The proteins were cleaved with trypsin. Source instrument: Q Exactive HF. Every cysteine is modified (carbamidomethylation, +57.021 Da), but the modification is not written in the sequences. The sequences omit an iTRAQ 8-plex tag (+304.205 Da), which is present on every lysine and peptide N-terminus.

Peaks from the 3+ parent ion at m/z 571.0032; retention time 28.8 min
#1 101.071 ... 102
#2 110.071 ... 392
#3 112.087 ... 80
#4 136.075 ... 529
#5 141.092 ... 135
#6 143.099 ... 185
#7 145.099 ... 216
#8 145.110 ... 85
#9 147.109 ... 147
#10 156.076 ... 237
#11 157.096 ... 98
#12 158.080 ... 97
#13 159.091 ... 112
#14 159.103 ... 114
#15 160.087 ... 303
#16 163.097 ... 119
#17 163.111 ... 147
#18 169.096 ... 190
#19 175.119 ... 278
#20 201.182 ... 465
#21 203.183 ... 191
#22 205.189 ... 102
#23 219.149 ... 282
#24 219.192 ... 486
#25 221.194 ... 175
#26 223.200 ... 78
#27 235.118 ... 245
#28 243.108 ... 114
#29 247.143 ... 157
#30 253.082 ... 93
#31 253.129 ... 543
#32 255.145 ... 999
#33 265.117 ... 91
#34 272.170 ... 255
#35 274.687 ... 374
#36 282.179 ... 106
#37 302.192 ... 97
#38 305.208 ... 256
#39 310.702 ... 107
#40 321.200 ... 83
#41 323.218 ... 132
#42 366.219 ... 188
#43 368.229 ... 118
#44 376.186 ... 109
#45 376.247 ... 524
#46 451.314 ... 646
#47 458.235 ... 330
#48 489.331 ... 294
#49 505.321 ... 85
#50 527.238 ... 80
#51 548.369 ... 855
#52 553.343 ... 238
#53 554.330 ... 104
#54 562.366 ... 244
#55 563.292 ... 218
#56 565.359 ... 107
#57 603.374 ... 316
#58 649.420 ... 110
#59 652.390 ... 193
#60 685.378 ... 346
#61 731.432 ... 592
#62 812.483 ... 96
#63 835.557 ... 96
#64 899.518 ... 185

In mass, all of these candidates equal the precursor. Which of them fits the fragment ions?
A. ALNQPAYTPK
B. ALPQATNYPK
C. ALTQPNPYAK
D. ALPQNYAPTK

The answer is A, ALNQPAYTPK. The b and y ions that match come to 10 for A, 5 for B, 3 for C and 4 for D.

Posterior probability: 99%
Identified fragments: imm(Q) at 101.071, imm(Y) at 136.075, y2 2+ at 274.687, b1 at 376.247, y1 at 451.314, b2 at 489.331, y2 at 548.369, b3 at 603.374, y3 at 649.420, b4 at 731.432, y4 at 812.483, b6 at 899.518